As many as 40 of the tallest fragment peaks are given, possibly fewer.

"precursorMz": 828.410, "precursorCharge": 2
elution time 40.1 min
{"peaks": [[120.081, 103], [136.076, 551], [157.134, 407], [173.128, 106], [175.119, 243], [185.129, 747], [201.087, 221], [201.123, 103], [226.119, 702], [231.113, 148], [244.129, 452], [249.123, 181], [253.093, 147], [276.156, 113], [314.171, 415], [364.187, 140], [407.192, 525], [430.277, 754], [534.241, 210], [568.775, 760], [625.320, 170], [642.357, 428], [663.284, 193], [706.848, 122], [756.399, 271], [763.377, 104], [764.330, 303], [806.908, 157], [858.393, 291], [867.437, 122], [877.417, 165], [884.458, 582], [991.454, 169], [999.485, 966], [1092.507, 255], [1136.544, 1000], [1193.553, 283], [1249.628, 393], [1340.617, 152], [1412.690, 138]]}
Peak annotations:
1136.544 y10
999.485 y9
568.775 y10^2
430.277 y4
185.129 int AL
226.119 b2-H2O
884.458 y8
136.076 imm. Y
407.192 b3
244.129 b2
642.357 y6
157.134 int AL-CO
1249.628 y11
756.399 y7
175.119 y1
625.320 y11^2
253.093 int HD
1412.690 y12
867.437 y8-NH3
706.848 y12^2
Interpretation: (+43.01)-SIYLHDQNPDAALR
Probability correct: 99%
PTMs: carbamylation on the N-terminus | Theoretical neutral mass: 1654.8063 Da | Backbone bonds with an ion: 9 of 13 | Protein match: Coatomer subunit epsilon (COPE, O14579) | Residues: 125-138 | Residues whose order the peaks leave open: S1-I2, P9-D10, A11-L13

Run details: The specimen is from Homo sapiens. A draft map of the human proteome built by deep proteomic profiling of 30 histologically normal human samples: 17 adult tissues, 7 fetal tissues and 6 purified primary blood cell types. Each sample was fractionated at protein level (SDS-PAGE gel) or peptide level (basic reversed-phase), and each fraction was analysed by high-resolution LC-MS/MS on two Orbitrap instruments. Conditions of this sample: clinical group: histologically normal; time: adult; material: monocytes; extract: basic reversed-phase peptide fractionation; method: basic reversed-phase fractionation, LTQ Orbitrap Elite; fraction: 17. Fragmentation used: HCD.